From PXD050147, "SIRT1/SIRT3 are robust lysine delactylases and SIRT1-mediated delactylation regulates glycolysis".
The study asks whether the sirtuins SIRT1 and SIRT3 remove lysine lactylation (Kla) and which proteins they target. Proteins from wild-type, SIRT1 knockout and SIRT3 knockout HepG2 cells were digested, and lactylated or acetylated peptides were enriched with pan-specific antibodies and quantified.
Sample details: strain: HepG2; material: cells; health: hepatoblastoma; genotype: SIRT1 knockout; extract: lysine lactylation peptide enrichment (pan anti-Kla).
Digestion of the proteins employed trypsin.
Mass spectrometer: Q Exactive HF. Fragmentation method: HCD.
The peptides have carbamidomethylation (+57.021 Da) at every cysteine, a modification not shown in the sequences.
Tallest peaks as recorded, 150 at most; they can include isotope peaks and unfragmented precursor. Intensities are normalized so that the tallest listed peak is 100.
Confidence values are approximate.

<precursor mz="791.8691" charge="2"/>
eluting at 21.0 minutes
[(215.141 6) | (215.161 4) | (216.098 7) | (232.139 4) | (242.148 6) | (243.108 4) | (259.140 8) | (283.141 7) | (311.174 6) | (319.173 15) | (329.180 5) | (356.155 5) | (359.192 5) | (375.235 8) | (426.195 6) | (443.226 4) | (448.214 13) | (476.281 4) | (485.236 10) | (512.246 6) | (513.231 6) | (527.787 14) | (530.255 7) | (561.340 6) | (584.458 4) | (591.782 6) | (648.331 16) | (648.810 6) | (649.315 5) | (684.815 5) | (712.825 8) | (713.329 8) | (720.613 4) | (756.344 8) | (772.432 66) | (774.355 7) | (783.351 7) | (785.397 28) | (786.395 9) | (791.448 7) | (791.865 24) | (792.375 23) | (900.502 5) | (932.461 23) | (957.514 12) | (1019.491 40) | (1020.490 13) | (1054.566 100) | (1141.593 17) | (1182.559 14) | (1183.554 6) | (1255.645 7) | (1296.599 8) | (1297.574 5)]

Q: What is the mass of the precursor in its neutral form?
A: It comes to 1581.724 Da, via (m/z − 1.00728) × 2.

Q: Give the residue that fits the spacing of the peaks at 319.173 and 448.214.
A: Gap of 129.041 observed, consistent with residue mass 129.043 for glutamate (E).

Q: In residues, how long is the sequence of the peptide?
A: 14 amino acid residues.

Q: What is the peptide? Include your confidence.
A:
  ASGANYSFHK(lac)ESGR	90%

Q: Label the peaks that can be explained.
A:
216.098 b3
232.139 y2
243.108 internal GAN
319.173 y3
448.214 y4
591.782 y9 2+
648.331 y5
648.810 y10 2+
649.315 y10 2+ isotope
712.825 y12 2+
713.329 y12 2+ isotope
756.344 y13 2+
783.351 p-NH3 2+
785.397 y6
786.395 y6 isotope
791.865 p 2+
932.461 y7
1019.491 y8
1020.490 y8 isotope
1182.559 y9
1183.554 y9 isotope
1296.599 y10

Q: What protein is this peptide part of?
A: Drebrin-like protein (DBNL, Q9UJU6), residues 135 to 148.

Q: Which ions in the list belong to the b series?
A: b3.

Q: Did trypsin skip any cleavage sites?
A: Missed sites: 0.

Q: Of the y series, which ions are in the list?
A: y2, y3, y4, y5, y6, y7, y8, y9, y10, y12 and y13.